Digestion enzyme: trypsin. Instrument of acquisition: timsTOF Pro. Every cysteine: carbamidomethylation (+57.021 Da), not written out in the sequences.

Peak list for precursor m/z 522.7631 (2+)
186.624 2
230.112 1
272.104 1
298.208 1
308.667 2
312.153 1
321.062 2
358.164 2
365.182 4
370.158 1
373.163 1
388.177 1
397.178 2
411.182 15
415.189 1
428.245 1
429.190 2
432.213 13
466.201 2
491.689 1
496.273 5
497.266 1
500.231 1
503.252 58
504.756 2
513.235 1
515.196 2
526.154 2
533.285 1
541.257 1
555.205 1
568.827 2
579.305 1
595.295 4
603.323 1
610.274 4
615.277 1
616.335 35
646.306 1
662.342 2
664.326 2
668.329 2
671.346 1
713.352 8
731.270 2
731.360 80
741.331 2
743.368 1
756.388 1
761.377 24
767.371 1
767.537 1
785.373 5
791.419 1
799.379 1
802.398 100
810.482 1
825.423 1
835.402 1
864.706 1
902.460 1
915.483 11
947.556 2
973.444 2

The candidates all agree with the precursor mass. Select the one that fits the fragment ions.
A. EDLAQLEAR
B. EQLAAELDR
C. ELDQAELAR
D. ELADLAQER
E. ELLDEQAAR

Select D (ELADLAQER). Matched ions (b and y): 5 for A, 1 for B, 4 for C, 7 for D and 3 for E.

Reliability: high, 99%
Peak annotations:
b4-H2O 411.182
y3-NH3 415.189
b4 429.190
y3 432.213
y4 503.252
y5 616.335
y6-H2O 713.352
y6 731.360
y7-NH3 785.373
y7 802.398
y8 915.483